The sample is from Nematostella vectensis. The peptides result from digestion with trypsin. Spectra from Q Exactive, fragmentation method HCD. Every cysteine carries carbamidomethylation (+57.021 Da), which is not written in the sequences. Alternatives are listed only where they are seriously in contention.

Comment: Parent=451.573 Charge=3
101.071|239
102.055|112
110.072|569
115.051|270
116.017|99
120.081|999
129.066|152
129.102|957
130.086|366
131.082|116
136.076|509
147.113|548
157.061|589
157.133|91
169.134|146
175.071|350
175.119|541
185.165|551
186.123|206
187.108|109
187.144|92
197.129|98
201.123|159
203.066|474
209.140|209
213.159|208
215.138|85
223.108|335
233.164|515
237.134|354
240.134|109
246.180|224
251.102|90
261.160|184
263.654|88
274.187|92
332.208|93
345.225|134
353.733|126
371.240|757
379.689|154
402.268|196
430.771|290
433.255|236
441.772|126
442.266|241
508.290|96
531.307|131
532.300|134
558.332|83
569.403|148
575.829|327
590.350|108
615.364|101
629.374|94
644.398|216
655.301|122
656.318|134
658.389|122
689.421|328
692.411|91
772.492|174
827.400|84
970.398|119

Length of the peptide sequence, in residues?
The peptide is 12 residues long.

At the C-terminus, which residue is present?
K, lysine.

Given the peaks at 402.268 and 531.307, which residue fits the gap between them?
Peak-to-peak difference 129.039; matches glutamate (E), residue mass 129.043.

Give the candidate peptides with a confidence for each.
SDSYQKLEGVVK
Estimated confidence: 99%

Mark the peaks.
| m/z | ion |
|---|---|
| 101.071 | Imm-Q |
| 102.055 | Imm-E |
| 129.102 | y1-18 |
| 130.086 | y1-17 |
| 136.076 | Imm-Y |
| 147.113 | y1 |
| 175.071 | a2 |
| 203.066 | b2 |
| 246.180 | y2 |
| 402.268 | y4 |
| 441.772 | y8-18^2+ |
| 442.266 | y8-17^2+ |
| 531.307 | y5 |
| 575.829 | y10^2+ |
| 644.398 | y6 |
| 772.492 | y7 |

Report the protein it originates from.
Replication factor C subunit 4 (NEMVEDRAFT_v1g166761, A7S5R5), residues 276 to 287.

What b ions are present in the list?
b2.